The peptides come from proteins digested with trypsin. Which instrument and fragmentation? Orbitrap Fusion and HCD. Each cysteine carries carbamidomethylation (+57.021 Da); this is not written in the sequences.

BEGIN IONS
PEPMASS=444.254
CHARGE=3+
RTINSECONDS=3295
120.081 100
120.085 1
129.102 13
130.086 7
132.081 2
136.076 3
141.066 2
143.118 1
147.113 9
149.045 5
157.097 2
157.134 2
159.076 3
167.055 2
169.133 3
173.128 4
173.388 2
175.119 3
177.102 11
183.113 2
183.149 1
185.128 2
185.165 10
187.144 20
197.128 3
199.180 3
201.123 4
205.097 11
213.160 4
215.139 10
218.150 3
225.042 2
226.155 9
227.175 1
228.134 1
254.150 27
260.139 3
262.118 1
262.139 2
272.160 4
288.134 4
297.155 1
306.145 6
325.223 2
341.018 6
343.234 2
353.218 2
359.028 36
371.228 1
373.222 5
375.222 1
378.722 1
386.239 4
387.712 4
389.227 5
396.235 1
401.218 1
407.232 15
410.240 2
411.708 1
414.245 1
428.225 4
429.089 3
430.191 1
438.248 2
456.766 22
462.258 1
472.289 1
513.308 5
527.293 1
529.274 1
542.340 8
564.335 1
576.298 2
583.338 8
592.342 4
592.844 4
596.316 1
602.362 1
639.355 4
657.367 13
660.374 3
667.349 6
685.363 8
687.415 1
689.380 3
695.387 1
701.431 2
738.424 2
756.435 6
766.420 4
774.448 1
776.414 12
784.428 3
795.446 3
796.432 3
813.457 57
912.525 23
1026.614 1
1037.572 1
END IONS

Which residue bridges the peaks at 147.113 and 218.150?
The spacing of 71.037 matches alanine (A), whose residue mass is 71.037.

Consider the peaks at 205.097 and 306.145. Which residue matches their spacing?
The gap equals 101.048 and corresponds to threonine (T), which has a residue mass of 101.048.

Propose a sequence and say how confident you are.
FGTLVGVDRPAAK (99%)

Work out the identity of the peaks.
{"y1": 147.113, "y2": 218.150, "y4": 386.239, "y5": 542.340, "y6": 657.367, "y7": 756.435, "y7++": 378.722, "y8": 813.457, "y8++": 407.232, "y9": 912.525, "y9++": 456.766, "y10++": 513.308, "y12++": 592.342, "b2": 205.097, "b3": 306.145, "y1-H2O": 129.102, "y1-NH3": 130.086, "y2-NH3": 201.123, "y3-NH3": 272.160, "y6-H2O": 639.355, "y7-H2O": 738.424, "y8-H2O": 795.446, "y8-NH3": 796.432, "y12-H2O++": 583.338, "b3-H2O": 288.134, "b4-H2O": 401.218, "a2": 177.102, "prec-H2O+++": 438.248, "internal-GT-H2O": 141.066, "internal-VG": 157.097, "internal-GT": 159.076, "internal-LV-CO": 185.165, "internal-TL-CO": 187.144, "internal-TL-H2O": 197.128, "internal-LV": 213.160, "internal-TL": 215.139, "internal-GTLV": 371.228, "internal-RPAA": 396.235, "internal-GVDR": 428.225, "immonium F": 120.081, "y12++ 13C": 592.844}

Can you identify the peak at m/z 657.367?
The ion y6 gives the peak at m/z 657.367; it corresponds to the last 6 residues (DRPAAK), charge 1+.